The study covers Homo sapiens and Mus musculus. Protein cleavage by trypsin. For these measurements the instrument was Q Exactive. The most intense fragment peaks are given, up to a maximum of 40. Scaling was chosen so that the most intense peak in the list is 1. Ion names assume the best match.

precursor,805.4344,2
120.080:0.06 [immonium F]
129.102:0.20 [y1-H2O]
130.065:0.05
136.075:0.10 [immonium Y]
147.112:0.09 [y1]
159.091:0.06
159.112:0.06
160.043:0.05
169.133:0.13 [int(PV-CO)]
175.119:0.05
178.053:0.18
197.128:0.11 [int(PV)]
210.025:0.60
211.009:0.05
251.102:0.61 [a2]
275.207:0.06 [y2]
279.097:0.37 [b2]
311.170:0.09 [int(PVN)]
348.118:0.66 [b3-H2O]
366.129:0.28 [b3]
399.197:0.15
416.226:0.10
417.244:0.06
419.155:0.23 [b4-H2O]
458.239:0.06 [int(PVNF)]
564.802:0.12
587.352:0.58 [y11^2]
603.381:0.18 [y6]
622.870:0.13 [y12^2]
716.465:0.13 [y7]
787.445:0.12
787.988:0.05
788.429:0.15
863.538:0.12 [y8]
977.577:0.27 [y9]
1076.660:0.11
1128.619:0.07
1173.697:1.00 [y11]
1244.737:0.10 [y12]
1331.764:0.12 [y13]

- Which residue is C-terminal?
  K = lysine.

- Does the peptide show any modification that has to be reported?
  Negative.

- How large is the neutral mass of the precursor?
  1608.854 Da. Working: subtract the proton mass 1.00728 from the m/z, then multiply by 2.

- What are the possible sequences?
  1. DYSAPVNFISAGLKK	almost certain, 99%